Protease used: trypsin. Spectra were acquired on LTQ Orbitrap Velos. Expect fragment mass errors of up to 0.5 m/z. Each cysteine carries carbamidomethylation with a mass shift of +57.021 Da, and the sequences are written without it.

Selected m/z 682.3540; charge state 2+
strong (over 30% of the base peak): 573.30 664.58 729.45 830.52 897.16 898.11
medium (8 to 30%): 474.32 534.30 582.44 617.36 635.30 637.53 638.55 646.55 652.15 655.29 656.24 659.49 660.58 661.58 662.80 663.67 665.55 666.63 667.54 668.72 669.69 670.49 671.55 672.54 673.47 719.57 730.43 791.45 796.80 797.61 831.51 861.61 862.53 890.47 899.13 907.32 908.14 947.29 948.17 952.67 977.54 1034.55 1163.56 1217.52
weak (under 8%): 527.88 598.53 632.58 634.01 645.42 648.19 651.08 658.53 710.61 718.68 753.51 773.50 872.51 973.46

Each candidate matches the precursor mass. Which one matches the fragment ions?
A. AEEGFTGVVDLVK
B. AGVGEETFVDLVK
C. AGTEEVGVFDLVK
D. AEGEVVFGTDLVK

Option A. Matched b and y ions stand at 15 for A, 6 for B, 4 for C and 8 for D.

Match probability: 0.99
Annotated peaks: y4 (474.32) | b5 (534.30) | y5 (573.30) | y11^2+ (582.44) | b6-18 (617.36) | b6 (635.30) | y6 (672.54) | y7 (729.45) | y7 13C (730.43) | b8-18 (773.50) | b8 (791.45) | y8 (830.52) | y8 13C (831.51) | b9-18 (872.51) | b9 (890.47) | y9 (977.54) | y10 (1034.55) | y11 (1163.56)